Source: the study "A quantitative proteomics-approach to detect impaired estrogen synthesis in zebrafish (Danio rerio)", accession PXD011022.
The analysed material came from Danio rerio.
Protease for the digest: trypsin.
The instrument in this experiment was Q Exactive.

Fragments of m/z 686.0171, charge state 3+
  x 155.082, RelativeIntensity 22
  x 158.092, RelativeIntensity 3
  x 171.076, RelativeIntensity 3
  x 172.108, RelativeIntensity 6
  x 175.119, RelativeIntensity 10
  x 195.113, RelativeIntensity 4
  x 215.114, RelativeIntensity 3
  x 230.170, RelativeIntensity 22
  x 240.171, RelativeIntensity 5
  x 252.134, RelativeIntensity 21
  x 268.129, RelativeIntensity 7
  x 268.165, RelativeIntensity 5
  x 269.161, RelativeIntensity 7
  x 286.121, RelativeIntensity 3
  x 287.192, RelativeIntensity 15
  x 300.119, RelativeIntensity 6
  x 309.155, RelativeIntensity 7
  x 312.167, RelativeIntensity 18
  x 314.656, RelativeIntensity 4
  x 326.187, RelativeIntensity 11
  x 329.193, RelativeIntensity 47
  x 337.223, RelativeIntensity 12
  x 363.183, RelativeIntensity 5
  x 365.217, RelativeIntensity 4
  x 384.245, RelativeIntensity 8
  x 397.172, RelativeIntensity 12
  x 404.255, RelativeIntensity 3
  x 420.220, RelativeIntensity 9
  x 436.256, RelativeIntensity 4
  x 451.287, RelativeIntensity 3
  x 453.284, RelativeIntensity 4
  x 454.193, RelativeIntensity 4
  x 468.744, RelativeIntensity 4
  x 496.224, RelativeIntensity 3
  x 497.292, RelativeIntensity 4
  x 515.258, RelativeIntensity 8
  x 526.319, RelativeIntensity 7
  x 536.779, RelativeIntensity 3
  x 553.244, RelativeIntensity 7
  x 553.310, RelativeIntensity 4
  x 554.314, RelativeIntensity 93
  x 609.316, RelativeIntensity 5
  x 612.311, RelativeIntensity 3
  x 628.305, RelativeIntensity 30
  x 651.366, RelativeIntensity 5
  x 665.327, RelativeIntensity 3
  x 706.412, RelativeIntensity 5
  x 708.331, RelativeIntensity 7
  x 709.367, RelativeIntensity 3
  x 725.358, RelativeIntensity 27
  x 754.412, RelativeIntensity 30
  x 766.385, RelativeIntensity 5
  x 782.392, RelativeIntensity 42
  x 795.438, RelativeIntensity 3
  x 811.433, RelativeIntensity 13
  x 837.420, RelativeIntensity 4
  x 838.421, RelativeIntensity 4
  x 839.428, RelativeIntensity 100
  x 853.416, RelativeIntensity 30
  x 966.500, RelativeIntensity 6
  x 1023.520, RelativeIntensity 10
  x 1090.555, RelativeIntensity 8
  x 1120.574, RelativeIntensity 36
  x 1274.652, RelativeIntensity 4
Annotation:
155.082,internal GP
158.092,y1-NH3
171.076,internal P[+15.9949]G
175.119,y1
195.113,internal PP
215.114,y2-NH3
230.170,whole tag
252.134,internal GPP
268.129,internal PP[+15.9949]G
268.165,internal PGL
286.121,internal GPM
287.192,b1
300.119,internal P[+15.9949]GE
309.155,internal GPPG
312.167,y3-NH3
314.656,y6 2+
329.193,y3
363.183,y7 2+
365.217,internal PPGL
384.245,b2
397.172,internal PP[+15.9949]GE
436.256,internal PPGLA
454.193,internal P[+15.9949]GEPG
496.224,internal PP[+15.9949]GPM
497.292,b3
515.258,y5
526.319,a4
553.244,internal PP[+15.9949]GPMG
554.314,b4
609.316,y13 2+
628.305,y6
651.366,b5
708.331,y7-NH3
725.358,y7
811.433,a7
839.428,b7
853.416,y9
966.500,y10
1023.520,y11
1090.555,b10
1120.574,y12
First choice: [+229.1629]-GPP[+15.9949]GPMGPPGLAGPP[+15.9949]GEPGR
Probability: 0.90
Modifications: a TMT 6/10/11-plex tag on the N-terminus, oxidation on P3 and oxidation on P15
Monoisotopic mass: 2055.0411 Da
Mass error: -5.6 ppm
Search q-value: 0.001
Protein match: Chihuahua (col1a1a, Q6U1J5)
Protein positions: 979-998